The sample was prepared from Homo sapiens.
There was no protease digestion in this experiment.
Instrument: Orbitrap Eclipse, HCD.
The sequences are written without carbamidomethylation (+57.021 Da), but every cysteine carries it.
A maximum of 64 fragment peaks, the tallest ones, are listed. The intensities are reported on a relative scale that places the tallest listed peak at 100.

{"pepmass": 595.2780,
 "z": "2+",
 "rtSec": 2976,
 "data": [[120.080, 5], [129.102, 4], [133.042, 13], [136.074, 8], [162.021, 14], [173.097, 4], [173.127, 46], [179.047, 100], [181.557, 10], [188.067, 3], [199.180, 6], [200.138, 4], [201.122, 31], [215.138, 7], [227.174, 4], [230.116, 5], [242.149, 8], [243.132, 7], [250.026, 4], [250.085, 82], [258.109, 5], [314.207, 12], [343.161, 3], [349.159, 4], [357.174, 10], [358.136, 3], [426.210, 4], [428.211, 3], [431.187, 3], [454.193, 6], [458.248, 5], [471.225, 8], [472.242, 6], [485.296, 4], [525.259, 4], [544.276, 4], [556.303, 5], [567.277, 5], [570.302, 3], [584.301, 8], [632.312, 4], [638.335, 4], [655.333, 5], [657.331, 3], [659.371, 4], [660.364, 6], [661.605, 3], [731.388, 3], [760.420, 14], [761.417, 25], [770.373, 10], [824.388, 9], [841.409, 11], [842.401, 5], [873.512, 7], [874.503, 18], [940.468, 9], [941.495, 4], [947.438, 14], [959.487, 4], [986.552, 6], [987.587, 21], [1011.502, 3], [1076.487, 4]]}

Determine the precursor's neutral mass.
It comes to 1188.541 Da, via (m/z − 1.00728) × 2.

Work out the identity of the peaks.
y1 (179.047) | y2 (250.085) | y3 (349.159) | b2 (242.149) | b3 (357.174) | b4 (471.225) | b5 (584.301) | b6 (655.333) | b7 (770.373) | b8 (841.409) | b9 (940.468) | b10 (1011.502) | b4-NH3 (454.193) | b5-NH3 (567.277) | b8-NH3 (824.388) | a5 (556.303) | int. ADA (258.109) | int. DNI (343.161) | int. QDN (358.136) | imm C(cam) (133.042)

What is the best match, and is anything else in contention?
LQDNIADAVAC
How sure: 0.99
Other candidates: nothing close